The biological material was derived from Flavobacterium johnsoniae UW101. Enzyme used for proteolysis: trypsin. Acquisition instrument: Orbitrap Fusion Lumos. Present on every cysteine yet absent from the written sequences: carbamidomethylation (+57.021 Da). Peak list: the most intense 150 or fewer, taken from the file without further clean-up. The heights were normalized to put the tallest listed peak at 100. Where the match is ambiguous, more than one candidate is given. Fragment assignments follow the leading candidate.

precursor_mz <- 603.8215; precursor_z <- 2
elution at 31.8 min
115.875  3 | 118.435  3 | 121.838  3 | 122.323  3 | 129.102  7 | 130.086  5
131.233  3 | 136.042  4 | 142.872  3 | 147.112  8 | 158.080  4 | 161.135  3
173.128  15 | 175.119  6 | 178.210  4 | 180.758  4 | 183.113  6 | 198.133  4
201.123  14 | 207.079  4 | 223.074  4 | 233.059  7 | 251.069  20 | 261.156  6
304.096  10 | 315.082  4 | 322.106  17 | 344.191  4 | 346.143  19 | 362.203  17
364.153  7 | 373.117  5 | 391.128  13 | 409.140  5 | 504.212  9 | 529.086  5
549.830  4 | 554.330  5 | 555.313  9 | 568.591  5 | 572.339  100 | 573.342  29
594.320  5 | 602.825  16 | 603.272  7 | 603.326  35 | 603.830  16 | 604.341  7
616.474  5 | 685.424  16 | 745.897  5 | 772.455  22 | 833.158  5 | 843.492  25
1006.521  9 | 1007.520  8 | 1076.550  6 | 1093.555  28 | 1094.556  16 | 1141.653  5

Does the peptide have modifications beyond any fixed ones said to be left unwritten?
Modified: yes (dioxidation on M3).

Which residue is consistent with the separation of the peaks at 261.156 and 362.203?
Between the peaks lies a gap of 101.047, matching threonine (T), for which the residue mass is 101.048.

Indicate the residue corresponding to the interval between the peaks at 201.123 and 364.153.
The observed gap, 163.030, agrees with the residue mass of methionine (M) with dioxidation, 163.030.

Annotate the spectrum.
572.339  y5+
573.342  y5+ 13C
1093.555  y10+
843.492  y8+
772.455  y7+
251.069  internal SM[Dioxidation]
346.143  b3-H2O+
322.106  internal SM[Dioxidation]A
362.203  y3+
685.424  y6+
1094.556  y10+ 13C
173.128  a2+
201.123  b2+
304.096  internal SM[Dioxidation]A-H2O
1006.521  y9+
504.212  b5-H2O+
555.313  y5-NH3+
1007.520  y9+ 13C
147.112  y1+
364.153  b3+
129.102  y1-H2O+
233.059  internal SM[Dioxidation]-H2O
261.156  y2+
183.113  b2-H2O+
409.140  internal SM[Dioxidation]AS
130.086  y1-NH3+
554.330  y5-H2O+
344.191  y3-H2O+
223.074  internal SM[Dioxidation]-CO

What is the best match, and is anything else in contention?
ISM[Dioxidation]ASIPLTNK - probable, 90%